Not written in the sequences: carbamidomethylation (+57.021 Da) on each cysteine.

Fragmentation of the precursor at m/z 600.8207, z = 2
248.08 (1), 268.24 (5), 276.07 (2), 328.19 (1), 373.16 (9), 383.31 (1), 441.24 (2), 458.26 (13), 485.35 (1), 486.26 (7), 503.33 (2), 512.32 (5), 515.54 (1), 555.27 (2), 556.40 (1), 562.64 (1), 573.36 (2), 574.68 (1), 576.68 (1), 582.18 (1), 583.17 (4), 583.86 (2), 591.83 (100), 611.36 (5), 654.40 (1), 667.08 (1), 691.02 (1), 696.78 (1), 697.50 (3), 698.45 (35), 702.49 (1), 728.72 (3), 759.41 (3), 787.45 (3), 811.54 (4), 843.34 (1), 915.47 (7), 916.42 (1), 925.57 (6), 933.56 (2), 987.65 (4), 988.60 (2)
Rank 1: QFNISVEDIK[Label:13C(6)15N(2)] (99%)
Mods: a heavy SILAC label on K10
Elemental formula: C47[13C]6H85N11[15N]2O18
Error: -0.8 ppm
Backbone bonds with an ion: 7 of 9
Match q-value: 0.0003
Source protein: Trigger factor (tig, A6QHK9)
Taxon: Staphylococcus aureus
Order taken from the database: Q1-F2, I9-K10
What each peak is: 591.83: precursor-H2O^2+, 698.45: y6, 373.16: b3-NH3, 915.47: b8-H2O, 486.26: b4-NH3, 925.57: y8, 512.32: y4, 611.36: y5, 268.24: y2, 811.54: y7, 573.36: b5-NH3, 383.31: y3

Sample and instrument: This one is from Staphylococcus aureus subsp. aureus str. Newman. Proteins were proteolysed with trypsin. Fragment ions were generated by CID. MS2 resolution: low (0.5 m/z tolerance).